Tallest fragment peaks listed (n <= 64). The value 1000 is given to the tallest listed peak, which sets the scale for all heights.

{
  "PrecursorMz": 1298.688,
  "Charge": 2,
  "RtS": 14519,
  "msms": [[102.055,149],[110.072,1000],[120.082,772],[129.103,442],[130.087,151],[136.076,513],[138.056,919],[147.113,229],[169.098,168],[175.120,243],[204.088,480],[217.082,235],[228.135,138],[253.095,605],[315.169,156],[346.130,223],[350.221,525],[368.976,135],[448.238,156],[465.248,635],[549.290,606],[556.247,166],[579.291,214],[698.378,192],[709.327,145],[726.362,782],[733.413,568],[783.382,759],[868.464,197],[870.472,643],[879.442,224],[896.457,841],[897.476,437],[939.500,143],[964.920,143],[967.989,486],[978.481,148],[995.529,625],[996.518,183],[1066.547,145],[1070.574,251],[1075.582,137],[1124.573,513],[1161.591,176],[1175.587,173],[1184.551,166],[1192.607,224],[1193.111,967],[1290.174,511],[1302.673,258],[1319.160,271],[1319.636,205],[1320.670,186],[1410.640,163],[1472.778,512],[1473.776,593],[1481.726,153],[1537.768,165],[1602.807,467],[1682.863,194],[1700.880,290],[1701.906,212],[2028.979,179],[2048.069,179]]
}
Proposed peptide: VIHDNFGIVEGLMTTVHAITATQ(deam)K, probability 99%
Modifications: deamidation on Q23; Calculated monoisotopic mass: 2595.3367 Da; Bonds covered: 17 of 23; Protein: Glyceraldehyde-3-phosphate dehydrogenase (GAPDH, P04406); Species: Homo sapiens; Precursor neutral mass: 2595.361 Da; Order not shown by the fragments: V1-I2, G11-L12, M13-T14, T15-V16, A21-Q23
Ions assigned:
110.072	H immonium
896.457	b8
726.362	b6
120.082	F immonium
783.382	b7
870.472	y8
465.248	b4
995.529	b9
549.290	y5
253.095	internal HD
1473.776	y14 isotope
733.413	y7
350.221	b3
1124.573	b10
1472.778	y14
1290.174	prec-NH3++
967.989	b18++
129.103	y1-H2O
1700.880	y16
1302.673	y12
1070.574	y10
147.113	y1
879.442	b8-NH3
1192.607	y22++
579.291	b5
868.464	a8
1682.863	y16-H2O
2048.069	b19
448.238	y4
130.087	y1-NH3
102.055	E immonium
709.327	b6-NH3
1066.547	y20++

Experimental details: This sample is of Homo sapiens origin. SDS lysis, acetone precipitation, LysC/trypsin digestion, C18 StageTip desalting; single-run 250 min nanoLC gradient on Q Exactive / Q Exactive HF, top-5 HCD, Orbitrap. Sample details: material: cell line; strain: OVCA433. Digestion enzyme: trypsin. Fragmentation: HCD.